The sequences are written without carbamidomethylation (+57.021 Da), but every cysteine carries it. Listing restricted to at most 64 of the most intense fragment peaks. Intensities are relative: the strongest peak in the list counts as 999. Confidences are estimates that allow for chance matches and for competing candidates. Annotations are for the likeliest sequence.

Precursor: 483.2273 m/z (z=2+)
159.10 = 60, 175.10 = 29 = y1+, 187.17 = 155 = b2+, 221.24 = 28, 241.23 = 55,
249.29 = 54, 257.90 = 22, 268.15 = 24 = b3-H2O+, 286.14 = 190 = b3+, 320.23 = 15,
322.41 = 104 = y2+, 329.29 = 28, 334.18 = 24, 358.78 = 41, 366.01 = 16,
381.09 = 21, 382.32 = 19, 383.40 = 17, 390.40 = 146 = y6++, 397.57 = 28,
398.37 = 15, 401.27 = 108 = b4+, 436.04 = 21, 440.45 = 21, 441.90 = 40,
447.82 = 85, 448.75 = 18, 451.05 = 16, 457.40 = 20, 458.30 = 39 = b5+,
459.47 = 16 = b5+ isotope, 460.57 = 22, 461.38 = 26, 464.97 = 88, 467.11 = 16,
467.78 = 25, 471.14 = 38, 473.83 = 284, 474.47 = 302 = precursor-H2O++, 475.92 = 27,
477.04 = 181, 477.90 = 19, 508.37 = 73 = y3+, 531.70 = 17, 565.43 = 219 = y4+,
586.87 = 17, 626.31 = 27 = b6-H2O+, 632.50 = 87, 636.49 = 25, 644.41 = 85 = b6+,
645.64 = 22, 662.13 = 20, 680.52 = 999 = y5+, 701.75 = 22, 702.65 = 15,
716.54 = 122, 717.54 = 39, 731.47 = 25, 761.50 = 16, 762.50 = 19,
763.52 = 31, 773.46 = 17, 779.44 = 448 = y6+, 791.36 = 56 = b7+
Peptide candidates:
1. DAVDGWFR (99%)
Modifications: none
Monoisotopic mass: 964.4403 Da
Error: -0.2 ppm
Share of listed intensity explained: 62%

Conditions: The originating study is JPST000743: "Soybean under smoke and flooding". Gel-free/label-free proteomics of soybean root including hypocotyl; protein extraction, tryptic digestion, nanoLC-MS/MS on an LTQ Orbitrap. Experimental condition: organism: Glycine max. Enzymatic digestion was performed using trypsin. The measurements were made on LTQ Orbitrap. Low-resolution MS/MS; allow 0.5 m/z on fragment masses.